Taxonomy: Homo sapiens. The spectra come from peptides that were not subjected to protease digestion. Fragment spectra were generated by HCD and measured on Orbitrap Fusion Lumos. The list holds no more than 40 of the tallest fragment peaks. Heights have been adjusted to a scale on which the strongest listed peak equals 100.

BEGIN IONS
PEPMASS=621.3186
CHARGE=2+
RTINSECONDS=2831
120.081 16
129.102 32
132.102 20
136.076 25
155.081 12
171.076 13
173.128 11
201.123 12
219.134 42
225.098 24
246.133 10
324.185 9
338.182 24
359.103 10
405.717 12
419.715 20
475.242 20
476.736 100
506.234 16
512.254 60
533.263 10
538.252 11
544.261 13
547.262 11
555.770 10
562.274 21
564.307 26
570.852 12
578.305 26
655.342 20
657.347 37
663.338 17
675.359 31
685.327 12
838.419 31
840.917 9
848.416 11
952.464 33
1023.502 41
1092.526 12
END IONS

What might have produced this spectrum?
SHIHSIYNASL - 99%

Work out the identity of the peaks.
476.736 (b8(2+)), 512.254 (b9(2+)), 219.134 (y2), 1023.502 (b9), 657.347 (b6-H2O), 952.464 (b8), 838.419 (b7), 675.359 (b6), 136.076 (Y immonium), 225.098 (b2), 338.182 (b3), 562.274 (b5), 132.102 (y1), 419.715 (b7(2+)), 475.242 (b4), 663.338 (y6-NH3), 544.261 (b5-H2O), 1092.526 (b10-H2O), 201.123 (y2-H2O), 547.262 (b10-NH3(2+)), 555.770 (b10(2+))

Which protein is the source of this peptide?
Glucose-6-phosphatase catalytic subunit 1 (G6PC1, P35575), residues 196 to 206.

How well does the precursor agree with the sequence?
The error is +2.1 ppm, given a calculated m/z of 621.3173.